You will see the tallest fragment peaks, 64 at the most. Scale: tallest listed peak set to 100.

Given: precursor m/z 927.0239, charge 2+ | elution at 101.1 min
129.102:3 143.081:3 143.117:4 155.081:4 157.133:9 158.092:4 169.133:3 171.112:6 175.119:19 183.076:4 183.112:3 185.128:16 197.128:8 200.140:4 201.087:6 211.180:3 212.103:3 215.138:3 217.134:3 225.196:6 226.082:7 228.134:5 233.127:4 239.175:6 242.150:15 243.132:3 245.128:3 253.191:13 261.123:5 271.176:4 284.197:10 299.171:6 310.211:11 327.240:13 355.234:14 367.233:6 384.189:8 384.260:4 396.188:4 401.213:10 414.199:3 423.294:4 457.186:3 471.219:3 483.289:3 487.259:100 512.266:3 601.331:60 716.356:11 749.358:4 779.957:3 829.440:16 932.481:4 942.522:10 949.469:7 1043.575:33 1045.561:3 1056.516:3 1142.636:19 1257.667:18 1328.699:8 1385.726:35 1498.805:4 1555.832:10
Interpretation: IAIGLGADVTIIDLSPER
Match confidence: 0.99
Modified residues: none; Elemental formula: C82H141N21O27; Theoretical neutral mass: 1852.0306 Da; Explained intensity: 60%; Cleavages seen: 14 of 17; Observed mass: 1852.033 Da; Stretches of unproven order: I1-A2, L14-S15, P16-E17
Identified fragments: 601.33 y5, 1385.73 y13, 1043.58 y9, 175.12 y1, 1142.64 y10, 1257.67 y11, 829.44 y7, 185.13 b2, 242.15 int AIG, 355.23 b4, 327.24 a4, 716.36 y6, 401.21 y3, 1555.83 y15, 284.20 int IGL, 942.52 y8, 157.13 a2, 1328.70 y12, 197.13 int TI-H2O, 384.19 y3-NH3, 299.17 int GLGA, 171.11 int IG, 228.13 int GLG, 1498.81 y14, 158.09 y1-NH3, 143.12 int IG-CO, 471.22 y4-NH3, 215.14 int TI

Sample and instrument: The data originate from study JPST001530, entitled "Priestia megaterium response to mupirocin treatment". Material from Priestia megaterium NBRC 15308 = ATCC 14581 was analysed. Sample conditions: strain: NBRC 15308 (ATCC 14581). Proteolytic enzyme: trypsin. The measurements were made on Q Exactive.